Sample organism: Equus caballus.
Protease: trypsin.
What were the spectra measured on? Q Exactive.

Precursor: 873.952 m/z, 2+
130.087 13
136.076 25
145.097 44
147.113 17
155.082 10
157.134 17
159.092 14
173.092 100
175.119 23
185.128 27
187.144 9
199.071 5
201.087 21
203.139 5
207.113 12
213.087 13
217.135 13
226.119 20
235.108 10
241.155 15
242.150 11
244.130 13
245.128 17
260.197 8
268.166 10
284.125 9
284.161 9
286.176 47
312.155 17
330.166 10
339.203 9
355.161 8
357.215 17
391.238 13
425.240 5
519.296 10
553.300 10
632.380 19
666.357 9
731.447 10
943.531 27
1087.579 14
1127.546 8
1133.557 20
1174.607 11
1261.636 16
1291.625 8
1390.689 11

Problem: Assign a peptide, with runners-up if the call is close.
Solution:
1) TALAESSGSPDVLQMLK	99%

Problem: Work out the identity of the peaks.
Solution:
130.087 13 y1-NH3
136.076 25 ?
145.097 44 a2
147.113 17 y1
155.082 10 b2-H2O
157.134 17 int. AL-CO
159.092 14 ?
173.092 100 b2
175.119 23 ?
185.128 27 int. AL
187.144 9 ?
199.071 5 ?
201.087 21 int. AE
203.139 5 ?
207.113 12 ?
213.087 13 int. PD
217.135 13 ?
226.119 20 ?
235.108 10 ?
241.155 15 ?
242.150 11 int. LQ
244.130 13 ?
245.128 17 ?
260.197 8 y2
268.166 10 b3-H2O
284.125 9 ?
284.161 9 ?
286.176 47 b3
312.155 17 int. PDV
330.166 10 ?
339.203 9 b4-H2O
355.161 8 ?
357.215 17 b4
391.238 13 y3
425.240 5 int. PDVL
519.296 10 y4
553.300 10 int. PDVLQ
632.380 19 y5
666.357 9 ?
731.447 10 y6
943.531 27 y8
1087.579 14 y10
1127.546 8 ?
1133.557 20 ?
1174.607 11 y11
1261.636 16 y12
1291.625 8 ?
1390.689 11 y13

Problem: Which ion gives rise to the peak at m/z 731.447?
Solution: Peak m/z 731.447 -> y6: the last 6 residues (VLQMLK), charge 1+.

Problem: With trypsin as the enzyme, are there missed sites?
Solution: No missed cleavages.

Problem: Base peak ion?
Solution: That's b2 at m/z 173.092, in other words the first 2 residues (TA), charge 1+.